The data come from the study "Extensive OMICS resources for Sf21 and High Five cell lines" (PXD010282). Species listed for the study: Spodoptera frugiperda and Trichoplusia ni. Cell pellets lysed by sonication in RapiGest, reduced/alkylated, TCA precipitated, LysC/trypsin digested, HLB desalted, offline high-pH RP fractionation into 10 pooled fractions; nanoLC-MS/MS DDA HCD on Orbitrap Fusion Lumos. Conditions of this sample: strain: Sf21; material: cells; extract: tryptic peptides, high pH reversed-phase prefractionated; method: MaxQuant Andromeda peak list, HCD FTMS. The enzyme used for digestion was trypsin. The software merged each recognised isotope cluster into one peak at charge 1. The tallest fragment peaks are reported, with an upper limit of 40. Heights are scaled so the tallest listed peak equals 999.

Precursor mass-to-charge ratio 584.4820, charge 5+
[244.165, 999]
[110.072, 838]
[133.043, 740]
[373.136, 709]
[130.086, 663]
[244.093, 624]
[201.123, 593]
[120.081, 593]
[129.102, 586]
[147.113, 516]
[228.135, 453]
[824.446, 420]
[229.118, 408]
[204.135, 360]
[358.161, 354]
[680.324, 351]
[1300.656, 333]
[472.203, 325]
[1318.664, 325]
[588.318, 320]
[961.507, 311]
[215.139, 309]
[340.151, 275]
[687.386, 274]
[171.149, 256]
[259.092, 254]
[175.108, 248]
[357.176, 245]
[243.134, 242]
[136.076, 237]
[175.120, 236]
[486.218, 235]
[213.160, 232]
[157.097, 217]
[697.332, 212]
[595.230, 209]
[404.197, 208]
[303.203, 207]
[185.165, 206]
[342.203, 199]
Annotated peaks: 147.113 (y1 +K), 244.165 (y2 +P), 404.197 (y3 +C(cam)), 588.318 (y5 +AI), 687.386 (y6 +V), 824.446 (y7 +H), 961.507 (y8 +H), 1318.664 (y11 +ELD), 129.102 (y1-H2O), 130.086 (y1-NH3), 1300.656 (y11-H2O), 175.108 (a2), 340.151 (int(EVE-H2O)), 342.203 (int(VEL)), 358.161 (int(EVE)), 697.332 (int(PFDVTH)), 110.072 (immonium H), 120.081 (immonium F), 133.043 (immonium C(cam))
Top candidate: TTC(cam)PFDVTHVVDEVELDHHVAIC(cam)PK (prob. 0.90)
PTMs: carbamidomethylation on C3 and carbamidomethylation on C23
Formula: C127H196N34O41S2
Calculated mass: 2917.3739 Da
Mass error: -0.1 ppm
Cleavages seen: 8 of 24
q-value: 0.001
From protein: Gametocyte-specific factor 1 (LOC118280920, A0A9R0ESU4)
Residues: 41-65
Organism: Spodoptera frugiperda
Neutral mass: 2917.374 Da
Order not fixed by the main ion series: T1-V14, E15-D17, A21-I22